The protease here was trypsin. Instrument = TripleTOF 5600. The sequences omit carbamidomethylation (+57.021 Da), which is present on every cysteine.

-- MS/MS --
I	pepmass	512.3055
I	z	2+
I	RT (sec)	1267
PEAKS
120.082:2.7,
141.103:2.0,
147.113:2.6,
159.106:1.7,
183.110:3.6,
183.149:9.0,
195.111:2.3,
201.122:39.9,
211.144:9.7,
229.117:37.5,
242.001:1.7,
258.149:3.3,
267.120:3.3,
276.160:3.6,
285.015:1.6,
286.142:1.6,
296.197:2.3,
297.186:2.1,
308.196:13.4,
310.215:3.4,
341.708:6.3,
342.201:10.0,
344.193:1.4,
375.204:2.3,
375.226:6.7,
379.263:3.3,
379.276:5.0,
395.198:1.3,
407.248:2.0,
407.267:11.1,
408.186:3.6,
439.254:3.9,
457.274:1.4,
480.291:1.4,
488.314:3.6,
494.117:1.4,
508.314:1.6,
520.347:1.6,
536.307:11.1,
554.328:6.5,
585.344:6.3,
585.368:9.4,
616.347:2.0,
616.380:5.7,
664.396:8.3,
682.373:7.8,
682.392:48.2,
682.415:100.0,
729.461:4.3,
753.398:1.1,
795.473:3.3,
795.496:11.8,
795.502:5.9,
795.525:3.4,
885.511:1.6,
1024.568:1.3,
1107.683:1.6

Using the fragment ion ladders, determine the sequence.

The precursor at m/z 512.3055 with charge 2+ has a neutral mass of 1022.596 Da.

Here is the y series, read from the C-terminus and starting from water plus a proton (19.018):
y1 147.113: +128.095 = K
y2 276.160: +129.047 = E
y3 375.226: +99.066 = V
y4 488.314: +113.088 = L/I
y5 585.368: +97.054 = P
y6 682.415: +97.047 = P
y7 795.496: +113.081 = L/I
Going from the last y ion to the whole peptide (MH+): 228.11 = a gap, perhaps D + L/I, or E + V, or M + P

Stepping through the b ions from the N-terminus, beginning from a proton (1.007):
b2 229.117: +228.110 = a gap, perhaps D + L/I, or E + V, or M + P
b3 342.201: +113.084 = L/I
b4 439.254: +97.053 = P
b5 536.307: +97.053 = P

The steps fix [228.110 Da]LPPLVEK, where a mass stands for residues that they leave open. Any L could be I.

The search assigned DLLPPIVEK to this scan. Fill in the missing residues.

- DL: calculated 228.111, observed 228.110
The whole peptide comes to 1022.601 Da, against 1022.596 measured.

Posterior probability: 0.99
Matched peaks: {"147.113": "y1", "183.149": "internal LP-CO", "201.122": "a2", "211.144": "internal LP", "229.117": "b2", "258.149": "y2-H2O", "276.160": "y2", "308.196": "internal LPP", "310.215": "internal PIV", "341.708": "y6++", "342.201": "b3", "375.226": "y3", "407.267": "internal PPIV", "439.254": "b4", "488.314": "y4", "508.314": "a5", "536.307": "b5", "585.368": "y5", "664.396": "y6-H2O", "682.415": "y6", "795.496": "y7"}